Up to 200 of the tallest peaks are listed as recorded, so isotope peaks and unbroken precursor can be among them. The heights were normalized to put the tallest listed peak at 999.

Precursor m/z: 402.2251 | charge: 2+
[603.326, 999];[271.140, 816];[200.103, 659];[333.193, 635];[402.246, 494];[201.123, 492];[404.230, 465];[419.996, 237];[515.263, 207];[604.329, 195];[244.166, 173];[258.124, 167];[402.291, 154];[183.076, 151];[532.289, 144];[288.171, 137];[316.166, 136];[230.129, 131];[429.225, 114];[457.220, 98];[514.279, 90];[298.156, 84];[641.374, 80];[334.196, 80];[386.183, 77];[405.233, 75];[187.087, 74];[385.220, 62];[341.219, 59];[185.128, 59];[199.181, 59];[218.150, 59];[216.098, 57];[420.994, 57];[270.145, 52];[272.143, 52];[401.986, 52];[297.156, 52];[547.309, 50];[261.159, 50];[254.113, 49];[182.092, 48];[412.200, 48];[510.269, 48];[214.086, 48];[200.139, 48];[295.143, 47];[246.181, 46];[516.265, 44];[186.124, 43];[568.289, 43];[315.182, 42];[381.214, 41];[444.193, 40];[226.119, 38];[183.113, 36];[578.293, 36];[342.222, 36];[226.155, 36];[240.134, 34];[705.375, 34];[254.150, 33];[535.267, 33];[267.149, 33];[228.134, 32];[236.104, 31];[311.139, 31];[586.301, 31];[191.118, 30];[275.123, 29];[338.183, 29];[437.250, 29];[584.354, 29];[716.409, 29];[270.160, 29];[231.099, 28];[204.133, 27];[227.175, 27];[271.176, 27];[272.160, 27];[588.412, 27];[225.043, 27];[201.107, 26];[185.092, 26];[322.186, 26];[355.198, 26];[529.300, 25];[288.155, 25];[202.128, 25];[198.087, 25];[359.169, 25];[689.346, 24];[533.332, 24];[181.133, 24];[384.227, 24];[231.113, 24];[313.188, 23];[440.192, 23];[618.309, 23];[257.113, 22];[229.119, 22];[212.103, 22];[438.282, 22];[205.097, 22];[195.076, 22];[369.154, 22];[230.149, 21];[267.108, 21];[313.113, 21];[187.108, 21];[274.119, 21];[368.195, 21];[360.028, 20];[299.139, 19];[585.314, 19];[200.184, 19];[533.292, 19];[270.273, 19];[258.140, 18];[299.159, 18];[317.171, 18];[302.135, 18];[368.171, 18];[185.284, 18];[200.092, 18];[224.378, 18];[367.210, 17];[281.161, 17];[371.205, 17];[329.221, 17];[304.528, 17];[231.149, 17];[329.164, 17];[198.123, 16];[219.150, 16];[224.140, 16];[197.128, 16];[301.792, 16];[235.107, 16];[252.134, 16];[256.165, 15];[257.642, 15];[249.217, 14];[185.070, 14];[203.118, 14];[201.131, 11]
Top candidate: SLAQAWK, probability 99%
PTMs: none | Precursor error: +2.4 ppm | Bonds covered: 5 of 6 | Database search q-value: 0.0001 | Neutral mass: 802.436 Da
Assigned peaks: 183.113 b(2)-H2O+; 201.123 b(2)+; 202.128 b(2)+ iso1; 244.166 a(3)+; 254.150 b(3)-H2O+; 271.140 int. AQA; 272.143 int. AQA iso1; 272.160 b(3)+; 313.188 int. LAQ; 315.182 y(2)-H2O+; 316.166 y(2)-NH3+; 317.171 y(2)-NH3+ iso1; 333.193 y(2)+; 334.196 y(2)+ iso1; 384.227 int. LAQA; 386.183 int. QAW; 404.230 y(3)+; 405.233 y(3)+ iso1; 457.220 int. AQAW; 514.279 y(4)-H2O+; 515.263 y(4)-NH3+; 516.265 y(4)-NH3+ iso1; 532.289 y(4)+; 533.292 y(4)+ iso1; 586.301 y(5)-NH3+; 603.326 y(5)+; 604.329 y(5)+ iso1; 716.409 y(6)+

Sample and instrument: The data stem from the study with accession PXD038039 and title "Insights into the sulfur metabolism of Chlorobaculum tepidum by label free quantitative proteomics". The origin of the sample is Chlorobaculum tepidum TLS. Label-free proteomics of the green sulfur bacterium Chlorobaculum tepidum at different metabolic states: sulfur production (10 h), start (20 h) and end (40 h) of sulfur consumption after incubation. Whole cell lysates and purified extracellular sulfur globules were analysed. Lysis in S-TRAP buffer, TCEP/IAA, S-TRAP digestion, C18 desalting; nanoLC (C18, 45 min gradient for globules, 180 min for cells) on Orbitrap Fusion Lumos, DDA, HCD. Experimental condition: material: whole cell lysate; time: 40 hours post incubation. The enzyme used for digestion was trypsin. The technique used to fragment the peptides was HCD.